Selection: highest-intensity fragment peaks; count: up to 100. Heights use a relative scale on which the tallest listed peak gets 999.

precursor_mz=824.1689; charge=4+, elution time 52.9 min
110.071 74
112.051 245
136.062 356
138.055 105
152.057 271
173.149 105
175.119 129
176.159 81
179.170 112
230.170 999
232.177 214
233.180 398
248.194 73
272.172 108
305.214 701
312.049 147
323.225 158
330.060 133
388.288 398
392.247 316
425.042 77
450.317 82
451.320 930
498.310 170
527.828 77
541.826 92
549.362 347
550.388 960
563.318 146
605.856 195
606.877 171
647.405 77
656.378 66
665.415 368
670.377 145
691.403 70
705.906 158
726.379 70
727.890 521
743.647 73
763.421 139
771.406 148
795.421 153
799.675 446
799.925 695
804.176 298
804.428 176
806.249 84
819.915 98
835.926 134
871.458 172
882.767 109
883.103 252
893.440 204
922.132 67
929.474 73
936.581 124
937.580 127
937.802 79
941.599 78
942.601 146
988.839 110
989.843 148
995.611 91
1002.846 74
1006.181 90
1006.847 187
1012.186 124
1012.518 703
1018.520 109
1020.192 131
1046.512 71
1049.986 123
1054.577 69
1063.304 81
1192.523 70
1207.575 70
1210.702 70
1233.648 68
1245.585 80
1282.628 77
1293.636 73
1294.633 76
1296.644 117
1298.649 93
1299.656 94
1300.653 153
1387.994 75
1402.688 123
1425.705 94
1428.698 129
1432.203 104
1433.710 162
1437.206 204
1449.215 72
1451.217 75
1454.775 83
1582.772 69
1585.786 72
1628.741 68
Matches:
- (+304.21)-SGK(+304.21)NSQEDSEDS(+79.97)EDK(+304.21)DVK(+304.21) [99%]
Chemical formula: C109[13C]28H226N27[15N]8O54P; Monoisotopic mass: 3292.6454 Da; Share of listed intensity explained: 42%; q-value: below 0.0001; Protein: Nuclear ubiquitous casein and cyclin-dependent kinase substrate 1 (NUCKS1, Q9H1E3); Measured neutral mass: 3292.646 Da; Stretches of unproven order: G2-N4, S12-E13
Peak identities: 305.214: whole tag; 392.247: b1; 451.320: y1; 498.310: b4^2; 541.826: b5^2; 549.362: y4^2; 550.388: y2; 605.856: b6^2; 606.877: y5^2; 647.405: y3-H2O; 665.415: y3; 670.377: b7^2; 691.403: GK(+304.21)NS internal; 705.906: y7-H3PO4^2; 727.890: b8^2; 763.421: y8-H3PO4^2; 771.406: b9^2; 799.675: prec-H3PO4^4; 799.925: prec-H3PO4^4 isotope; 819.915: prec-NH3^4; 835.926: b10^2; 871.458: y10-H3PO4^2; 893.440: b11^2; 995.611: b4; 1049.986: b14-H3PO4^2; 1210.702: b6; 1454.775: b8

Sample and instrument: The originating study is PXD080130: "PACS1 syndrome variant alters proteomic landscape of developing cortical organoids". Derived from Homo sapiens. Organoids were sonicated and digested with trypsin on S-Traps, then labelled in five TMTpro 16-plexes with a pooled reference channel. Peptides were split for high-pH reverse-phase fractionation (8 fractions) and Fe-NTA phosphopeptide enrichment (5 fractions), then analysed on an Orbitrap Fusion Lumos. Conditions of this sample: material: cortical organoids. The proteins underwent trypsin digestion. The instrument in this experiment was Orbitrap Fusion Lumos; ions were fragmented by HCD.